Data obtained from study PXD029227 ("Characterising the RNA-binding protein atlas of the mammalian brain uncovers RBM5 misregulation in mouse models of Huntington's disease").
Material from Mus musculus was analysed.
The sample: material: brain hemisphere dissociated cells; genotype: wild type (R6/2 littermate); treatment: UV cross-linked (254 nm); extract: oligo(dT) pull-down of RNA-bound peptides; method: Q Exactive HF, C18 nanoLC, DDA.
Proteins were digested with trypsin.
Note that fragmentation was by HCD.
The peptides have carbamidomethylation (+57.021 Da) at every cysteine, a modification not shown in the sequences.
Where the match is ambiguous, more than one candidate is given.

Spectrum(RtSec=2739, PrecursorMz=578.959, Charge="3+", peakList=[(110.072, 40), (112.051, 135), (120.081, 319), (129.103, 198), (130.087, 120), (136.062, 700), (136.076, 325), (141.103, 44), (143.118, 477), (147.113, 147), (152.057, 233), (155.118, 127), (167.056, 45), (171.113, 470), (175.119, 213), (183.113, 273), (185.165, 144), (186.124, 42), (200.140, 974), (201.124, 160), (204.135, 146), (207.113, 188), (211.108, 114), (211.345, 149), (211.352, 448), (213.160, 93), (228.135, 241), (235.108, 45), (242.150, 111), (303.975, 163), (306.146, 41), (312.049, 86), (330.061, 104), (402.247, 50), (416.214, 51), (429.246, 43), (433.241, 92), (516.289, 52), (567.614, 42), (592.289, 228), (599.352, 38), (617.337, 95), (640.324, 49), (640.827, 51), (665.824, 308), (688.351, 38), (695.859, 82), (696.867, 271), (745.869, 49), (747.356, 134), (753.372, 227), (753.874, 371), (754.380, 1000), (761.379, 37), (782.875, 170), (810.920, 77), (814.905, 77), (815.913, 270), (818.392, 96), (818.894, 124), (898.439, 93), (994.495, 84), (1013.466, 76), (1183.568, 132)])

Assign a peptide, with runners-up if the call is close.
* VAAYFGLDHNVDQTGK, 90%

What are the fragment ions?
110.072 [immonium H]; 120.081 [immonium F]; 129.103 [y1-H2O]; 130.087 [y1-NH3]; 136.076 [immonium Y]; 143.118 [a2]; 147.113 [y1]; 171.113 [b2]; 186.124 [y2-H2O]; 204.135 [y2]; 242.150 [b3]; 306.146 [internal AAY]; 416.214 [y4-NH3]; 433.241 [y4]; 592.289 [y11++]; 665.824 [y12++]; 747.356 [y13++]; 761.379 [y7]; 782.875 [y14++]; 818.392 [y15++]; 818.894 [y15++ M+1]; 898.439 [y8]; 1013.466 [y9]; 1183.568 [y11]